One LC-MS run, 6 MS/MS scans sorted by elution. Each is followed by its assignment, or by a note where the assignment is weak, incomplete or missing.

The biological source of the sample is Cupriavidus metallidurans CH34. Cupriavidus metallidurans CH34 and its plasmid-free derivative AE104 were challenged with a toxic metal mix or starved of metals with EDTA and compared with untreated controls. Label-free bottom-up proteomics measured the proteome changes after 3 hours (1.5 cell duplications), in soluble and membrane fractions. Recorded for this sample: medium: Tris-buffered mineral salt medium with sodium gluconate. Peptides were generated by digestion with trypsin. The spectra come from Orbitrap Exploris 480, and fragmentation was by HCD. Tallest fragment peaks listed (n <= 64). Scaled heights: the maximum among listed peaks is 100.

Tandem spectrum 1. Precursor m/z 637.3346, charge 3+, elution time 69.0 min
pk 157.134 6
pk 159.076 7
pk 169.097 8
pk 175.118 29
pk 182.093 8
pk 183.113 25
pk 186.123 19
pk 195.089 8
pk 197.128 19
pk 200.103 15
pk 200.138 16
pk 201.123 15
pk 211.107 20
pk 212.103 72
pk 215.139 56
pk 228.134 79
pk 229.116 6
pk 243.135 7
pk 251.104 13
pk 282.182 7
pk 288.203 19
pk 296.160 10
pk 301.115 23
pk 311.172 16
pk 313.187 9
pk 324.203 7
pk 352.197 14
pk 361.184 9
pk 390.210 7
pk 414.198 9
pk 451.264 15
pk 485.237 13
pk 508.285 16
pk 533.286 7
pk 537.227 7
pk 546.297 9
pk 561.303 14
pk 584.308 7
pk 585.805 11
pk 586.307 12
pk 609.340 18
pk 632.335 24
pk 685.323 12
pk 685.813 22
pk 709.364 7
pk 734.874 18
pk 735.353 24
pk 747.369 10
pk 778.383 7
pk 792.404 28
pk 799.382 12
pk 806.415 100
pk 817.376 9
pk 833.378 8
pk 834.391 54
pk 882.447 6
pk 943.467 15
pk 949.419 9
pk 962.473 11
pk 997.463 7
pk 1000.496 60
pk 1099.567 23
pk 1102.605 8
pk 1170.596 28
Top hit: LNVN(+0.98)GGAIAVGHPYGVSGAR
Est. probability: 98%
Identified fragments: {"y1": 175.12, "y4": 390.21, "y6": 546.30, "y7": 709.36, "y8": 806.42, "y9": 943.47, "y10": 1000.50, "y11": 1099.57, "y12": 1170.60, "y12++": 585.81, "y16++": 734.87, "y17++": 792.40, "b2": 228.13, "b2-NH3": 211.11, "a2": 200.14, "int N(+0.98)GGA": 301.12, "int GAIA": 313.19, "y12++ isotope": 586.31}

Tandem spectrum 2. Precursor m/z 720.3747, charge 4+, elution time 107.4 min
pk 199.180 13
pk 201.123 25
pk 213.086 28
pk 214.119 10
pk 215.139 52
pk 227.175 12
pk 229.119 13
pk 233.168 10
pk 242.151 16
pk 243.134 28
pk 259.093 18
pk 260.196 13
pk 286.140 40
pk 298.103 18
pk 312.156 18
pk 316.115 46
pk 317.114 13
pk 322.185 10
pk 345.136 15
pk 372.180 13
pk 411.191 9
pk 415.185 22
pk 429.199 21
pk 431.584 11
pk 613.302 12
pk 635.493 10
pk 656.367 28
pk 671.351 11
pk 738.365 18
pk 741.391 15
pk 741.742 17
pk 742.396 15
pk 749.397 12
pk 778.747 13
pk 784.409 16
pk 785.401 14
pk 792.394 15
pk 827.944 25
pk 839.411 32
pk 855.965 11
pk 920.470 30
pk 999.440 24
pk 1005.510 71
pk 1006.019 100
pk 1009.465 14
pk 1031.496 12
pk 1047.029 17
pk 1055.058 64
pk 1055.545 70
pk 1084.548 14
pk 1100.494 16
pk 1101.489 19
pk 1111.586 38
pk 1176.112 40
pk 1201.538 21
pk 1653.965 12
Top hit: VGEEIEIVGIRPTVK(+57.02)TTC(+57.02)TGVEMFR
Est. probability: 70%
Identified fragments: {"y2": 322.19, "y6": 738.37, "y7": 839.41, "y8": 999.44, "y9": 1100.49, "y10": 1201.54, "y15++": 920.47, "y17++": 1005.51, "y18++": 1055.06, "y19++": 1111.59, "y19+++": 741.39, "y20++": 1176.11, "y20+++": 784.41, "b3": 286.14, "b4": 415.19, "int GEE-H2O": 298.10, "int GEE": 316.12, "int GEEI": 429.20, "y17++ isotope": 1006.02, "y9 isotope": 1101.49}

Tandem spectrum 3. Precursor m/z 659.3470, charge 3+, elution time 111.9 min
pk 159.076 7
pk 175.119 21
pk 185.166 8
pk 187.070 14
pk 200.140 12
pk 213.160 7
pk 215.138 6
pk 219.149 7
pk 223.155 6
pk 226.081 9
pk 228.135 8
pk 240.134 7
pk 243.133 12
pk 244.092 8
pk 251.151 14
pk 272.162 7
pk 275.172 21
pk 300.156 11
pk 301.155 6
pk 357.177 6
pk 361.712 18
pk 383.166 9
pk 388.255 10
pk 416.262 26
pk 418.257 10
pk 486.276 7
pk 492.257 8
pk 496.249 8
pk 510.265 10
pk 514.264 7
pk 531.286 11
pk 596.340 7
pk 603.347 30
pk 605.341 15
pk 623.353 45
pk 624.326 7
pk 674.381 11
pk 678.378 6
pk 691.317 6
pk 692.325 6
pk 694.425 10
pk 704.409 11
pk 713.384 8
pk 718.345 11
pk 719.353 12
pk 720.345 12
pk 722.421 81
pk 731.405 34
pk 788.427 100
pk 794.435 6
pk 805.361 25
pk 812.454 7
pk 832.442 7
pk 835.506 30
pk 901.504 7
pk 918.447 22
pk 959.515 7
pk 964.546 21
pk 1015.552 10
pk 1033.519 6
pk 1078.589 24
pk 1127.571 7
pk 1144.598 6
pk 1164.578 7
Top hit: EKLDNLVFVINC(+57.02)N(+0.98)LQR
Est. probability: 98%
Identified fragments: {"y1": 175.12, "y3": 416.26, "y4": 531.29, "y5": 691.32, "y6": 805.36, "y7": 918.45, "y9": 1164.58, "b6": 713.38, "b7": 812.45, "b8": 959.52, "y4-NH3": 514.26, "b2-H2O": 240.13, "b7-H2O": 794.44}

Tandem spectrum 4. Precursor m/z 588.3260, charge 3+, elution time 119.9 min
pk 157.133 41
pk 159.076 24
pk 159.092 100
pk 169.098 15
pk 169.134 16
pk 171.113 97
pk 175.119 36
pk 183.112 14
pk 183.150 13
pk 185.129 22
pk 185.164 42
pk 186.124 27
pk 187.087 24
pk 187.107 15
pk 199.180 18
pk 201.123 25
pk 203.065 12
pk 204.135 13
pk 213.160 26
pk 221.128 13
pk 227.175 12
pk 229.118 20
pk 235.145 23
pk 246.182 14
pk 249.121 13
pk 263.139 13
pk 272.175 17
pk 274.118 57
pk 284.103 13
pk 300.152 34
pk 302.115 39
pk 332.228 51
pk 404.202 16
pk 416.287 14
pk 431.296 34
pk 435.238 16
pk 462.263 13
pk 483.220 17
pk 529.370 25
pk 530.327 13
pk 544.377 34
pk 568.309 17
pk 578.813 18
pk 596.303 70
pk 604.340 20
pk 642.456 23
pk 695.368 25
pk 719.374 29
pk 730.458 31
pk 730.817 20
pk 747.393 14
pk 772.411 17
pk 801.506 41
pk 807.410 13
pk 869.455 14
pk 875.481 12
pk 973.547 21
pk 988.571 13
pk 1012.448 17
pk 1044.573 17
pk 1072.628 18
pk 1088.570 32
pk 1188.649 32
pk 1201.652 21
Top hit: VAVGTFGSGWAWLVKK(+57.02)
Est. probability: 75%
Identified fragments: {"y1": 204.14, "y2": 332.23, "y3": 431.30, "y4": 544.38, "y5": 730.46, "y6": 801.51, "y10": 1188.65, "y13++": 747.39, "b2": 171.11, "b8": 719.37, "y1-H2O": 186.12, "y1-NH3": 187.11, "immonium W": 159.09}

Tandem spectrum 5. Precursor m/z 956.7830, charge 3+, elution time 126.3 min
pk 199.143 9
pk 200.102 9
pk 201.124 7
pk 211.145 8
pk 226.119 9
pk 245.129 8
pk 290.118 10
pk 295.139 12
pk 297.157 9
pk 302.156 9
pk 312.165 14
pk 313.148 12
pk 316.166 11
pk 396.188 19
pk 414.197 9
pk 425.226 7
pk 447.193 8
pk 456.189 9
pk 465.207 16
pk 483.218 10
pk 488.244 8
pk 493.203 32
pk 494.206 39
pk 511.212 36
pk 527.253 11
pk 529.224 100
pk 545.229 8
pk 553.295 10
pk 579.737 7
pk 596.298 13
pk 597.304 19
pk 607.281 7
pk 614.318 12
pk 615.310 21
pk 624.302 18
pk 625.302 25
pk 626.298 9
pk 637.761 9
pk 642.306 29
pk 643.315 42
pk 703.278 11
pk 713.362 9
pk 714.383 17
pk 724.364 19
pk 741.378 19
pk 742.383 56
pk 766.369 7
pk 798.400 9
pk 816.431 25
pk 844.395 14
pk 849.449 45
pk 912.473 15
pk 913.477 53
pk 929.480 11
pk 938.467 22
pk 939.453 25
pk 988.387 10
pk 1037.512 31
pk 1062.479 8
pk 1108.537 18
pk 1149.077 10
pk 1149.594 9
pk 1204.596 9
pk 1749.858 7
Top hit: QAIDDDSN(+0.98)QTGQMVAALAGMPQATFASK picked at isotope +1
Est. probability: 45%
Lower-ranked matches: QAIDDDSNQ(+0.98)TGQMVAALAGMPQATFASK picked at isotope +1 - 10%
Identified fragments under the best match: {"y5": 553.30, "y8": 849.45, "y8++": 425.23, "y10": 1037.51, "y11": 1108.54, "b2": 200.10, "b9": 988.39, "y12-NH3": 1204.60}

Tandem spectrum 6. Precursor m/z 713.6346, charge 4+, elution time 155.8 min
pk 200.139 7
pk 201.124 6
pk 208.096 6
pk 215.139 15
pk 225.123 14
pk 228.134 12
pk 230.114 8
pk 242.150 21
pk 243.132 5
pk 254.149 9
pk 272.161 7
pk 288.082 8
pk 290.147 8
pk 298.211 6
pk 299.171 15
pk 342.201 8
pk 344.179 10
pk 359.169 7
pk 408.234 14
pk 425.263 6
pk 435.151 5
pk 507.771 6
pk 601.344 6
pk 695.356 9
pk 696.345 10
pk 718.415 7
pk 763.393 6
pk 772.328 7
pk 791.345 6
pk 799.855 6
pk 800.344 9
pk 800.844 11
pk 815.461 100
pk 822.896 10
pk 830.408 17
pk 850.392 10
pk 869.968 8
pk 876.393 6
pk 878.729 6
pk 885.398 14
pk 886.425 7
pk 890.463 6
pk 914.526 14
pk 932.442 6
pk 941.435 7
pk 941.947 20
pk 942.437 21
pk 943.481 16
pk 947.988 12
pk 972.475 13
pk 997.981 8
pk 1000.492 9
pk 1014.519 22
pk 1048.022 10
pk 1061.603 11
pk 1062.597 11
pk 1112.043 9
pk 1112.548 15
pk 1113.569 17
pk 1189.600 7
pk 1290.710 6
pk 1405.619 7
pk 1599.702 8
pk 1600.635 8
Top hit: DGDFGKPIIAVVNSFTQFVPGHVHLR picked at isotope +1
Est. probability: 85%
Identified fragments: {"y3": 425.26, "y6": 718.42, "y7": 815.46, "y7++": 408.23, "y8": 914.53, "y9": 1061.60, "y11": 1290.71, "b3": 288.08, "b4": 435.15, "b7++": 359.17, "b8": 830.41, "b9": 943.48, "b10": 1014.52, "b10++": 507.77, "int VPG": 254.15, "int IIA": 298.21, "y9 isotope": 1062.60}